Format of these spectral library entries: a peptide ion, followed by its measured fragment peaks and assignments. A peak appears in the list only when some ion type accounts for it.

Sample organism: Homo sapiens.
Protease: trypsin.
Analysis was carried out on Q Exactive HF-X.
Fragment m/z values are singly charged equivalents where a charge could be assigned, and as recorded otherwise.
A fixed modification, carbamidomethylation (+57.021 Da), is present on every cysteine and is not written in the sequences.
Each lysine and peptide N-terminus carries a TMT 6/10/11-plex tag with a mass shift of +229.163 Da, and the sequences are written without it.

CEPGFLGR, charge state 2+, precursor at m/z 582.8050
112.09	74	Imm-R-NH3
120.08	186	Imm-F
158.09	135	y1-NH3
175.12	435	y1
230.17	999	whole tag
232.14	72	y2
302.15	54	internal PGF
390.20	92	b1
491.25	62	a2
519.24	120	b2
646.37	215	y6
673.32	112	b4
792.39	81	a5
820.39	102	b5
1164.61	397	p
Match probability: 0.99

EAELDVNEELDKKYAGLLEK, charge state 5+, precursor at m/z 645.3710
102.06	128	Imm-E
136.08	116	Imm-Y
230.17	652	whole tag
359.21	123	b1
376.28	392	y1
430.25	186	b2
505.32	332	y2
531.30	99	a3
559.29	675	b3
618.41	173	y3
672.38	172	b4
787.41	999	b5
788.51	98	y5
886.47	88	b6
1737.13	376	y9
1965.24	233	y11
2094.28	307	y12
2223.33	292	y13
2320.35	122	y14-NH3
2475.33	79	b16-NH3
Match probability: 0.99

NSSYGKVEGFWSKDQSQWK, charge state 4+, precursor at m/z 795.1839
159.09	109	Imm-W
230.17	443	whole tag
344.21	60	b1
376.28	111	y1
562.36	79	y2
777.45	48	y4
905.51	70	y5
1095.62	71	b6
1166.70	35	a7
1194.69	39	b7
1323.73	81	b8
1499.83	45	a10
1527.83	41	b10
1855.00	50	y11
2273.22	164	b14
2834.52	35	y18
3177.72	999	p
Match probability: 0.99